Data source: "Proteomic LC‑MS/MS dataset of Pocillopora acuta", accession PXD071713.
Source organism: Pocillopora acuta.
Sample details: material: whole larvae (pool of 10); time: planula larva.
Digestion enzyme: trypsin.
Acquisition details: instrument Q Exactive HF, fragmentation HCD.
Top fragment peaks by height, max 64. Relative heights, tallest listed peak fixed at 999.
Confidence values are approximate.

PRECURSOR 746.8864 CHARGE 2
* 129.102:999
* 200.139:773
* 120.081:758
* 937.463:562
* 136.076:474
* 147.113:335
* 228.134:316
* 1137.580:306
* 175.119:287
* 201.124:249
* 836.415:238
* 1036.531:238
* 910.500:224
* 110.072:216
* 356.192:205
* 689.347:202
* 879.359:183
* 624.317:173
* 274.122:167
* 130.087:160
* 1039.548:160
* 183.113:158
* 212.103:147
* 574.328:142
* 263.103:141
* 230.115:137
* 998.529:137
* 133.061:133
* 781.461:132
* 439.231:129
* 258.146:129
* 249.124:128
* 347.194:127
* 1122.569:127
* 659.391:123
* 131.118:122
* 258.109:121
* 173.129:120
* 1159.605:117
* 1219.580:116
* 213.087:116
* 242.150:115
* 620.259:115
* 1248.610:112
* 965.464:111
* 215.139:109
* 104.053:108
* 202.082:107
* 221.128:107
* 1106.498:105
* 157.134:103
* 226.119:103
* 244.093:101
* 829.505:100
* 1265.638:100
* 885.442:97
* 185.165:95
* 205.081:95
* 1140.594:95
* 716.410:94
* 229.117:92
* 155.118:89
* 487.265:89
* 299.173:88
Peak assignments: 147.113 y1, 347.194 y3, 689.347 y6, 836.415 y7, 937.463 y8, 1036.531 y9, 1137.580 y10, 1265.638 y11, 228.134 b2, 356.192 b3, 129.102 y1-H2O, 130.087 y1-NH3, 258.146 y2-H2O, 1248.610 y11-NH3, 624.317 y11-H2O++, 439.231 b4-H2O, 200.139 a2, 173.129 int. TV-CO, 183.113 int. TV-H2O, 201.124 int. TV, 212.103 int. QT-H2O, 221.128 int. TF-CO, 230.115 int. QT, 242.150 int. LQ, 249.124 int. TF, 263.103 int. FD, 299.173 int. NLA, 120.081 imm(F)
Candidate: NLQTVTFDNLAEK - 99%
Modifications: none
Elemental formula: C65H105N17O23
Theoretical neutral mass: 1491.7569 Da
Precursor error: +0.9 ppm
Share of listed intensity explained: 60%
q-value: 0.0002
Precursor neutral mass: 1491.758 Da
Stretches of unproven order: N1-L2, D8-L10, A11-E12